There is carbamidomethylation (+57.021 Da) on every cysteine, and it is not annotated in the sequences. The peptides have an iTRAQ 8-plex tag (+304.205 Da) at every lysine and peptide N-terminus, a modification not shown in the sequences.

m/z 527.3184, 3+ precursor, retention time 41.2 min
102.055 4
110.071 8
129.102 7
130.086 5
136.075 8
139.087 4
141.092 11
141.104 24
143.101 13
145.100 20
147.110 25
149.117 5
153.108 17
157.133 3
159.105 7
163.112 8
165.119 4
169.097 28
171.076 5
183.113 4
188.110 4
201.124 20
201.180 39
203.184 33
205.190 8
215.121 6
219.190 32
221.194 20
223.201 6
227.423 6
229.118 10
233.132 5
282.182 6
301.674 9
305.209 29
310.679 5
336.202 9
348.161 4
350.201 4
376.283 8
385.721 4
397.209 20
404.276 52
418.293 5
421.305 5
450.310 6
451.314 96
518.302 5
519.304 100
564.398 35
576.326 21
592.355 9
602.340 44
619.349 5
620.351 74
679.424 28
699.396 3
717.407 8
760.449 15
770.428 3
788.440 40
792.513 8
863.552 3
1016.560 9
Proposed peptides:
  VDTPALN[Deamidated]LK: 0.99
Elemental formula: C57[13C]14H122N16[15N]2O21
Theoretical neutral mass: 1578.9442 Da
Precursor mass error: -6.9 ppm
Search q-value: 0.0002
Measured neutral mass: 1578.933 Da
Residues whose order the peaks leave open: none
Ion assignments: 169.097 [internal-PA], 201.124 [internal-LN[Deamidated]-CO], 229.118 [internal-LN[Deamidated]], 305.209 [tag ion], 376.283 [a1], 404.276 [b1], 451.314 [y1], 519.304 [b2], 564.398 [y2], 592.355 [a3], 602.340 [b3-H2O], 620.351 [b3], 679.424 [y3], 699.396 [b4-H2O], 717.407 [b4], 760.449 [a5], 770.428 [b5-H2O], 788.440 [b5], 792.513 [y4], 863.552 [y5], 1016.560 [b7]

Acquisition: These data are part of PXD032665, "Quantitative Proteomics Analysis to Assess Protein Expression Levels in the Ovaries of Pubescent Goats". The sample comes from Capra hircus. Experimental condition: strain: Anhui white goat; material: ovary; itraq mix: prepubertal and pubertal ovaries. enzyme=trypsin. Run on Q Exactive HF.